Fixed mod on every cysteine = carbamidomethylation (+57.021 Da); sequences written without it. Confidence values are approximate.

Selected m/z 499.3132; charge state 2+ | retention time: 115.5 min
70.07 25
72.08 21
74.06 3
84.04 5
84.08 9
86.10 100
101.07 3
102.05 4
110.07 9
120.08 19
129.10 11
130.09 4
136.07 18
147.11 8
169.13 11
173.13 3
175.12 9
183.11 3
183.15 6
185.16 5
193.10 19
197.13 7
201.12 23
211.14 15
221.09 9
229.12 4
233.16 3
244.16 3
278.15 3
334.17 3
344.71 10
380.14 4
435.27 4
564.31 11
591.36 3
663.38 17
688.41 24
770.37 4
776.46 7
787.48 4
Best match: LPVPFGLVR
Estimated probability: 0.98
Modified residues: none; Formula: C49H80N12O10; Calculated monoisotopic mass: 996.6120 Da; Precursor error: -0.2 ppm; Explained intensity: 57%; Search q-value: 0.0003; From protein: NADPH:adrenodoxin oxidoreductase, mitochondrial (FDXR, A0A671XEK1); Position in protein: 37-45; Species: Sparus aurata
Identified fragments: 70.07 immonium P | 72.08 immonium V | 86.10 immonium L/I | 120.08 immonium F | 169.13 int. PV-CO | 175.12 y_1+ | 183.15 a_2+ | 197.13 int. PV | 211.14 b_2+ | 344.71 y_6++ | 591.36 y_5+ | 688.41 y_6+ | 787.48 y_7+
Looks chimeric with: GYIVELFR, charge 2, m/z 498.78; its peaks: 221.09 b_2+ | 334.17 b_3+ | 435.27 y_3+ | 564.31 y_4+ | 663.38 y_5+ | 776.46 y_6+

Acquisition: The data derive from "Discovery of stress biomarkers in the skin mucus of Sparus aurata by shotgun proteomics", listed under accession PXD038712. This one is from Sparus aurata. Recorded for this sample: material: skin mucus; treatment: hypoxia. The peptides result from digestion with trypsin. The spectra were recorded on Q Exactive.